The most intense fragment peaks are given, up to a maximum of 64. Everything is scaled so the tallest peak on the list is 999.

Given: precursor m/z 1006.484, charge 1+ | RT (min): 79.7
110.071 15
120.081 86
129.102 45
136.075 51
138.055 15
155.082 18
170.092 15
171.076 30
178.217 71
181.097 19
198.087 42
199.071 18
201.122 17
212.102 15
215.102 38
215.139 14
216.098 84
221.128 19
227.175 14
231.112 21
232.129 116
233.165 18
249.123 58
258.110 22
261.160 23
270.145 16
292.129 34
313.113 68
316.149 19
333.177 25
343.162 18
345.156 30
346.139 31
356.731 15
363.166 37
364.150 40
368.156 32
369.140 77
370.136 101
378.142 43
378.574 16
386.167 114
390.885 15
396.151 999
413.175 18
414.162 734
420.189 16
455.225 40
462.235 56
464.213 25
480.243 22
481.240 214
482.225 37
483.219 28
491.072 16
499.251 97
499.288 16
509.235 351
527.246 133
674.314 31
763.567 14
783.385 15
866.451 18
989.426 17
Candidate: [-17.0265]-QSNTIFTNV (prob. 99%)
Monoisotopic mass: 1005.4767 Da | Bond coverage: 6 of 8 | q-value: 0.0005 | Source protein: Phosphoenolpyruvate carboxykinase [GTP], mitochondrial (PCK2, Q16822) | Residues the ladder does not order: Q1-S2, N8-V9
Interpreted peaks: 396.151 = b4-H2O | 414.162 = b4 | 509.235 = b5-H2O | 527.246 = b5 | 232.129 = y2 | 386.167 = a4 | 499.251 = a5 | 120.081 = Imm-F | 216.098 = internal NT | 313.113 = b3 | 249.123 = internal FT | 462.235 = y4-H2O | 198.087 = internal NT-H2O | 363.166 = internal FTN | 674.314 = b6 | 345.156 = internal FTN-H2O | 171.076 = a2 | 333.177 = y3 | 261.160 = internal IF | 480.243 = y4 | 231.112 = internal FT-H2O | 221.128 = internal FT-CO | 233.165 = internal IF-CO | 199.071 = b2 | 215.139 = internal TI

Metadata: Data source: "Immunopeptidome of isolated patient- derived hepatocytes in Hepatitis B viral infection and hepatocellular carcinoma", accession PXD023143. Sample origin: Homo sapiens. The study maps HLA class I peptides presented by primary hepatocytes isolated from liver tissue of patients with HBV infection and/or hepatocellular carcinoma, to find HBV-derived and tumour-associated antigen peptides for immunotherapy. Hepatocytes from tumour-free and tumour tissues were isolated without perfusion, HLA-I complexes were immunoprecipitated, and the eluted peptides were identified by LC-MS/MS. Sample conditions: extract: HLA-I bound peptides (immunoprecipitation). Proteolytic digestion was not part of the sample preparation. The peptide ions were fragmented by HCD; the mass spectrometer was Orbitrap Fusion Lumos.